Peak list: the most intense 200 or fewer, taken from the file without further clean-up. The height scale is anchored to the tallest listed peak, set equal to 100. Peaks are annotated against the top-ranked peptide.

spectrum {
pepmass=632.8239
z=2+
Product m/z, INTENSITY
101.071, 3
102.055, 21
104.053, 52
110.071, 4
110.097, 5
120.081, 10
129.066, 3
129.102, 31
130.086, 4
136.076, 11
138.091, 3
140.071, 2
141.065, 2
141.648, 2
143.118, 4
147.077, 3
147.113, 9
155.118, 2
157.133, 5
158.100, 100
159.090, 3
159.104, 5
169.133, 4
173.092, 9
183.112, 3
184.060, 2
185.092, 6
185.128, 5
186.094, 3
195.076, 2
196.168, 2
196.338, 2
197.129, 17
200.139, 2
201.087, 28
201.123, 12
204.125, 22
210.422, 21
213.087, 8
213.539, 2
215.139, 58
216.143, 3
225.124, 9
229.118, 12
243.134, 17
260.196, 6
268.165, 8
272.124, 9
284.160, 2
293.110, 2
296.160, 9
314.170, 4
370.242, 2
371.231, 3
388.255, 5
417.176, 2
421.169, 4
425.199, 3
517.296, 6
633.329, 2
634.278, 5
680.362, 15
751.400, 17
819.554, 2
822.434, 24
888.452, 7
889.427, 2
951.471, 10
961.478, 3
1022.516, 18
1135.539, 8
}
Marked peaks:
147.113	y1 +K
260.196	y2 +L
388.255	y3 +Q
517.296	y4 +E
680.362	y5 +Y
751.400	y6 +A
822.434	y7 +A
951.471	y8 +E
1022.516	y9 +A
243.134	b2 +EL
314.170	b3 +A
129.102	y1-H2O
130.086	y1-NH3
370.242	y3-H2O
371.231	y3-NH3
225.124	b2-H2O
296.160	b3-H2O
425.199	b4-H2O
102.055	a1
215.139	a2
272.124	internal AEA
421.169	internal YEQ
101.071	imm. Q
136.076	imm. Y
216.143	a2 iso1
Peptide candidates: {"ELAEAAYEQLK": "99%"}
Modifications: none | Elemental formula: C56H89N13O20 | Calculated mass: 1263.6347 Da | Intensity explained: 42% | Bond coverage: 9 of 10 | Protein: Uncharacterized aminotransferase YhxA (yhxA, P33189) | Protein positions: 72-82 | Measured neutral mass: 1263.633 Da | Order not shown by the fragments: E1-L2

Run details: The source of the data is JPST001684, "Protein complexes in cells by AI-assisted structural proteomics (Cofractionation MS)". Sample source (organism): Bacillus subtilis subsp. subtilis str. 168. Sample details: strain: 168. The peptides come from proteins digested with trypsin. Mass spectrometer: Q Exactive.